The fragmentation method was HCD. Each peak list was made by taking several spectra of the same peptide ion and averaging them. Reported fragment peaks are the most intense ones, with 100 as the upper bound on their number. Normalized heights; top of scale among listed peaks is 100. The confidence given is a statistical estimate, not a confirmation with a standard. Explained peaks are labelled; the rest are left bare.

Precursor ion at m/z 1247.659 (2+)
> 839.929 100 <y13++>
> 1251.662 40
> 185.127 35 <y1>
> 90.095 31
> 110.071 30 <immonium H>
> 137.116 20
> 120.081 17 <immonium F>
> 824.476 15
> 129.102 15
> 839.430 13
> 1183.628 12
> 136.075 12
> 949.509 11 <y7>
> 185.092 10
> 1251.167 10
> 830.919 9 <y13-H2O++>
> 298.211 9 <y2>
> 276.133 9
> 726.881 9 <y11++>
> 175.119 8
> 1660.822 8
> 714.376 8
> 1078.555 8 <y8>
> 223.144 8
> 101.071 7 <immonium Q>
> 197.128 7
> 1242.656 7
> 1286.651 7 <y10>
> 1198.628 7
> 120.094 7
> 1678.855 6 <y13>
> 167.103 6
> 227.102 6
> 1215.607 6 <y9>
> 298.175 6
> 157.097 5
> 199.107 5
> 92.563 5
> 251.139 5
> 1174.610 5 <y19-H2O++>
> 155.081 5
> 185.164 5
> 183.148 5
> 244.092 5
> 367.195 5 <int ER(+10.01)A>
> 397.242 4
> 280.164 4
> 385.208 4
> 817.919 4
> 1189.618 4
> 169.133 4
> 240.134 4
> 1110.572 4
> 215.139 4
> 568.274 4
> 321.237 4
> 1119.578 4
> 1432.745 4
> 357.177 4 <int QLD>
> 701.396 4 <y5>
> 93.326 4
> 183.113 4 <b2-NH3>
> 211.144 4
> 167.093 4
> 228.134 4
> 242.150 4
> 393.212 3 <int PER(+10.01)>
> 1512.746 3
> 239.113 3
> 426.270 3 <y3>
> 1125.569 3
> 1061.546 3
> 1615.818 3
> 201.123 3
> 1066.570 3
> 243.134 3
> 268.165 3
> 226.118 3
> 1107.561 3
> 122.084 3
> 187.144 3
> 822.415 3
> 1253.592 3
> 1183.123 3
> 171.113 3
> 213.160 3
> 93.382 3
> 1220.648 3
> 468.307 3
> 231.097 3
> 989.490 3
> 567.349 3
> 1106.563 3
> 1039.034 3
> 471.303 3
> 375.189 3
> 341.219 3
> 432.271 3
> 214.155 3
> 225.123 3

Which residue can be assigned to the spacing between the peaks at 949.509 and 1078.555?
They sit 129.046 apart, and that matches glutamate (E) (residue mass 129.043).

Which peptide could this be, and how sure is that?
KALFQLDPER(+10.01)AHEFTFQQLR(+10.01), probability 0.99

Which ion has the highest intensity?
The peak at m/z 839.929 is y13++: the last 13 residues (PERAHEFTFQQLR), charge 2+.

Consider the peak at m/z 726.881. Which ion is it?
The annotation at m/z 726.881 is y11++, which stands for the last 11 residues (RAHEFTFQQLR), charge 2+.

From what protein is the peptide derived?
Dihydroorotate dehydrogenase (quinone) (pyrD, P0A7E1), residues 8 to 27.

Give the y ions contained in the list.
y1, y2, y3, y5, y7, y8, y9, y10, y11 and y13.